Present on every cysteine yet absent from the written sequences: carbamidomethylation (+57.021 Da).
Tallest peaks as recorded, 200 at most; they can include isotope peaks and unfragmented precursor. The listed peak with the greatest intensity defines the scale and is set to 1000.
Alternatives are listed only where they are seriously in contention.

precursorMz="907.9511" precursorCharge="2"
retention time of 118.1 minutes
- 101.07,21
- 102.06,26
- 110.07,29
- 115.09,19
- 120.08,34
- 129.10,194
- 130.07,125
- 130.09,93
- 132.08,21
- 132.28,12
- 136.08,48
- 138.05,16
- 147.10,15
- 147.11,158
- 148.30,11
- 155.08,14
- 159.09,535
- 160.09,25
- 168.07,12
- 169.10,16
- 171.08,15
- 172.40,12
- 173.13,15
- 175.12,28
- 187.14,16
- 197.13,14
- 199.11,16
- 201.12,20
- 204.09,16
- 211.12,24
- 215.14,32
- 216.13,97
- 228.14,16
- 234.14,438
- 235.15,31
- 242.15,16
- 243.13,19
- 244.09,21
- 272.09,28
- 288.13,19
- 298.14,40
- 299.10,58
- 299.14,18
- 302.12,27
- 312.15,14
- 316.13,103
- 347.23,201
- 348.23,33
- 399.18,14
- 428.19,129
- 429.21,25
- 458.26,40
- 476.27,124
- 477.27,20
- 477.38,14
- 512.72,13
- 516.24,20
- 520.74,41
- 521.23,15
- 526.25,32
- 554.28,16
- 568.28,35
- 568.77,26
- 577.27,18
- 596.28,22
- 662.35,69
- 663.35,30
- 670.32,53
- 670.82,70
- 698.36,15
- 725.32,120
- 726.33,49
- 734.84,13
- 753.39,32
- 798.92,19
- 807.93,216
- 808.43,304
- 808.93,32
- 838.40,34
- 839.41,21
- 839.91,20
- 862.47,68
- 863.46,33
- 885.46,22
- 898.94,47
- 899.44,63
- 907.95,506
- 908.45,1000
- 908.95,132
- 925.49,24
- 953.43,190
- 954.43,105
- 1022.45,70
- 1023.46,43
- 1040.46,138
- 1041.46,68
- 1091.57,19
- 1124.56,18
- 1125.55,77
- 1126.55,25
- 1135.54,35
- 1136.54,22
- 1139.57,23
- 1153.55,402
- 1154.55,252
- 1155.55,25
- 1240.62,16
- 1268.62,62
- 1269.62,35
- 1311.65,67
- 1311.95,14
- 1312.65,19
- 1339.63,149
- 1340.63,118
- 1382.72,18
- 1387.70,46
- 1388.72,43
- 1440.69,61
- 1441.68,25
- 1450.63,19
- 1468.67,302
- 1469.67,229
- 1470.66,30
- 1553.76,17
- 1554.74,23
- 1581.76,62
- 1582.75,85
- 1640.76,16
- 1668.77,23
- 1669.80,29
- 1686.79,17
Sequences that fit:
* [+27.9949]-GDARPAEIDSLWEISK | 55%
Measured neutral mass: 1813.888 Da
Assigned peaks:
  908.45 precursor^2+ isotope
  159.09 imm. W
  907.95 precursor^2+
  234.14 y2
  1153.55 b11
  808.43 y14^2+ isotope
  1468.67 b13
  1154.55 b11 isotope
  1469.67 b13 isotope
  807.93 y14^2+
  347.23 y3
  129.10 y1-H2O
  953.43 b9
  147.11 y1
  1339.63 b12
  1040.46 b10
  908.95 precursor^2+ 2nd isotope
  428.19 b4
  476.27 y4
  725.32 b7
  1340.63 b12 isotope
  954.43 b9 isotope
  316.13 int WE
  216.13 y2-H2O
  130.09 y1-NH3
  1582.75 b14 isotope
  1125.55 a11
  1022.45 b10-H2O
  670.82 b12^2+ isotope
  662.35 y5
  1041.46 b10 isotope
  862.47 y7
  899.44 precursor-NH3^2+
  1581.76 b14
  670.32 b12^2+
  726.33 b7 isotope
  898.94 precursor-H2O^2+
  1387.70 y12
  1023.46 b10-H2O isotope
  520.74 b10^2+
  298.14 int PAE
  458.26 y4-H2O
  568.28 b11-H2O^2+
  1135.54 b11-H2O
  838.40 b8
  348.23 y3 isotope
  808.93 y14^2+ 2nd isotope
  526.25 int PAEID
  215.14 int EI-CO
  235.15 y2 isotope
  663.35 y5 isotope
  272.09 b3
  102.06 imm. E
  568.77 b11-NH3^2+
  429.21 int LWE
  160.09 imm. W isotope
  1155.55 b11 2nd isotope
  1126.55 a11 isotope
  1668.77 b15
  1136.54 b11-H2O isotope
  596.28 b6
  244.09 a3
  839.41 b8 isotope
  477.27 y4 isotope
  201.12 int SL
  516.24 int SLWE
  288.13 int WE-CO
  243.13 int EI
  798.92 y14-H2O^2+
  577.27 b11^2+
  1553.76 a14
  169.10 int PA
  228.14 int AR
  173.13 int SL-CO
  734.84 b13^2+

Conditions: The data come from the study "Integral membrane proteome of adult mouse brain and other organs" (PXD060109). Species sampled: Mus musculus. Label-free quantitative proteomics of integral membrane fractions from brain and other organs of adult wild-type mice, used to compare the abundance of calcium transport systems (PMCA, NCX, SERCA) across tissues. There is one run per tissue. Cleavage enzyme: trypsin.